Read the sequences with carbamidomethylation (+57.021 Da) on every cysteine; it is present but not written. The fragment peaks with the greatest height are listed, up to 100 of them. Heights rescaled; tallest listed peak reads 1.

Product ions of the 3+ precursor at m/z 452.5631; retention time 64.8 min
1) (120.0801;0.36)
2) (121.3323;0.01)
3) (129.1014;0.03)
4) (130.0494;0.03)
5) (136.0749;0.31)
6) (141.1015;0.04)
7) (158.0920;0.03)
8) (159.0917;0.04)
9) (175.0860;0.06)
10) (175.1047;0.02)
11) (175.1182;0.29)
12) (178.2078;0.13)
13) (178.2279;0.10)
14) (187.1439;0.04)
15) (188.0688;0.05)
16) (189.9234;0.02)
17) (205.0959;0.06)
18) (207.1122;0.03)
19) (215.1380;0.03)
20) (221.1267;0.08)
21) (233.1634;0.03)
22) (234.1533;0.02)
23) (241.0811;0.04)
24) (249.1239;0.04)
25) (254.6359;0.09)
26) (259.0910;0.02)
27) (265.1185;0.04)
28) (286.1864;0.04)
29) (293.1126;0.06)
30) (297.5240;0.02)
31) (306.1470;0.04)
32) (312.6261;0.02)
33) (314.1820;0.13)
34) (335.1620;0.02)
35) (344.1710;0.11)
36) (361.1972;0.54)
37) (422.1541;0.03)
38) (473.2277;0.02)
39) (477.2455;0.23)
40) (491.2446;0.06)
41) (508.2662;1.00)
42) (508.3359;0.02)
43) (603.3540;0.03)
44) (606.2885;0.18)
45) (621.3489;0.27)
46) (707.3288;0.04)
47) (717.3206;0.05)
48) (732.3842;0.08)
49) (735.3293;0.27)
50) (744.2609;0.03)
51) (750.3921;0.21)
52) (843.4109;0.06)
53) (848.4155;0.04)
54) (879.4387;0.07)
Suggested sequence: K[GG]AYEELFWR
Match probability: 99%
Elemental formula: C64H90N16O17
Calculated mass: 1354.6670 Da
Intensity explained: 80%
Bonds covered: 7 of 8
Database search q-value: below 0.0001
Protein: Inactive ubiquitin thioesterase OTULINL (OTULINL, Q9NUU6)
Taxon: Homo sapiens
Neutral mass: 1354.667 Da
Order taken from the database: K1-A2
Annotation: 120.0801 [immonium F] | 136.0749 [immonium Y] | 158.0920 [y1-17] | 159.0917 [immonium W] | 175.1182 [y1] | 241.0811 [int. EE-18] | 254.6359 [y3^2] | 259.0910 [int. EE] | 265.1185 [int. YE-28] | 286.1864 [a2] | 293.1126 [int. YE] | 314.1820 [b2] | 344.1710 [y2-17] | 361.1972 [y2] | 422.1541 [int. YEE] | 477.2455 [b3] | 491.2446 [y3-17] | 508.2662 [y3] | 606.2885 [b4] | 621.3489 [y4] | 717.3206 [b5-18] | 732.3842 [y5-18] | 735.3293 [b5] | 750.3921 [y5] | 848.4155 [b6] | 879.4387 [y6]

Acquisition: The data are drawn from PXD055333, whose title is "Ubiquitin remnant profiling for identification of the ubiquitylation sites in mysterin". The analysed material came from Homo sapiens. The sample: strain: HEK293T; material: cells; genotype: mysterin RING finger and RZ finger mutant (H4014N/H4509A) overexpression; extract: K-ε-GG ubiquitin remnant peptide enrichment. The digest was prepared with trypsin. The instrument was Orbitrap Fusion Lumos, and the fragmentation method was HCD.